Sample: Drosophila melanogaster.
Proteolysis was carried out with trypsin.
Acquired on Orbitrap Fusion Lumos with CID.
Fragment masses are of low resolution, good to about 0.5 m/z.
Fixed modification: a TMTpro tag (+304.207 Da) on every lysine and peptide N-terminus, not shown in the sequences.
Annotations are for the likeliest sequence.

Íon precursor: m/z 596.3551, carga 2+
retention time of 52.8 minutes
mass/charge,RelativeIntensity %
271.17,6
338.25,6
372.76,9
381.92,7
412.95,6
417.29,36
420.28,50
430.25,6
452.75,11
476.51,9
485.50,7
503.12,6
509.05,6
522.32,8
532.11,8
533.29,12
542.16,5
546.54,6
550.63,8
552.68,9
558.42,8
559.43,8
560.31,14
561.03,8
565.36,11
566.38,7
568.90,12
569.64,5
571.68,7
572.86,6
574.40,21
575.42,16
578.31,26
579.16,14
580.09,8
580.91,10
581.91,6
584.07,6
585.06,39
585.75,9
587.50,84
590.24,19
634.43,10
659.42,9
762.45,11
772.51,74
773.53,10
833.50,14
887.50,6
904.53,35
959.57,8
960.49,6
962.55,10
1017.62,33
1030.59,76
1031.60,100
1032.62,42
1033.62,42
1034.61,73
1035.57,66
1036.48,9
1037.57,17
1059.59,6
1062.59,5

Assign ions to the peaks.
* 430.25 = y4
* 558.42 = y5
* 659.42 = y6
* 772.51 = y7
* 420.28 = b1
* 533.29 = b2
* 634.43 = b3
* 762.45 = b4
* 833.50 = b5
* 904.53 = b6
* 1017.62 = b7
* 271.17 = y2-17
* 887.50 = b6-17
* 587.50 = p-18(2+)
* 773.53 = y7+i

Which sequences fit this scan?
DLTQAALR
Match probability: 99%

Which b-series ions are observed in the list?
b1, b2, b3, b4, b5, b6 and b7.

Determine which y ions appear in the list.
y4, y5, y6 and y7.

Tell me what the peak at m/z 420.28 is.
That's b1 at m/z 420.28, in other words the first residue (D), charge 1+.